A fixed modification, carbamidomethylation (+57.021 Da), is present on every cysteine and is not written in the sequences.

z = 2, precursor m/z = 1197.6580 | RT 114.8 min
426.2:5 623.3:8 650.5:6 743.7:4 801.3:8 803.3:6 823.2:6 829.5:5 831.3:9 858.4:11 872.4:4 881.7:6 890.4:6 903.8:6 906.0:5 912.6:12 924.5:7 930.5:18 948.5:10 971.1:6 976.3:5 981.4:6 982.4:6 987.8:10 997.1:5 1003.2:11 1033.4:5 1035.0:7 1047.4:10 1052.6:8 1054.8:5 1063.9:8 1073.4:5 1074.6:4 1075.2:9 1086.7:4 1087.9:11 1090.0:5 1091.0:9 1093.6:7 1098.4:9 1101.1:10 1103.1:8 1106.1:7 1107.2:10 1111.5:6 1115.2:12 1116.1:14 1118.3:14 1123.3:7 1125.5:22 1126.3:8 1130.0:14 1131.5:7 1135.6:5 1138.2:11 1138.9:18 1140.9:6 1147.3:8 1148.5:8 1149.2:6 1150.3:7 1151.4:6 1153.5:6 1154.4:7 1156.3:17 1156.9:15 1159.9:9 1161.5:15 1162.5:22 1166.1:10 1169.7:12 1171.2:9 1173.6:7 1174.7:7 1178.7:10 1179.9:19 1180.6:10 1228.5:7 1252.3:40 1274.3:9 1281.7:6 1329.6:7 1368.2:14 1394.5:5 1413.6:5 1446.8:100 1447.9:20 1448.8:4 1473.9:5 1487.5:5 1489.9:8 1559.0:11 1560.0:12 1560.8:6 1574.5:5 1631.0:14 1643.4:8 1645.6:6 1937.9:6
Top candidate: YDVVTSVAIPLALAGTSLFMIGR
Probability: 0.90
Mods: none | Precursor error: -0.6 ppm | Intensity explained: 23% | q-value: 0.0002 | Order taken from the database: D2-V7, P10-L13, T16-L18, F19-R23
Labelled peaks: 623.3 -> y5; 924.5 -> y8; 930.5 -> b9-H2O; 948.5 -> b9; 981.4 -> y9; 1052.6 -> y10; 1116.1 -> y22++; 1446.8 -> y14; 1447.9 -> y14 13C; 1560.0 -> y15; 1560.8 -> y15 13C; 1631.0 -> y16

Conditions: Enzyme: trypsin. The experiment used CID for fragmentation. The fragment scans are low resolution (about ±0.5 m/z).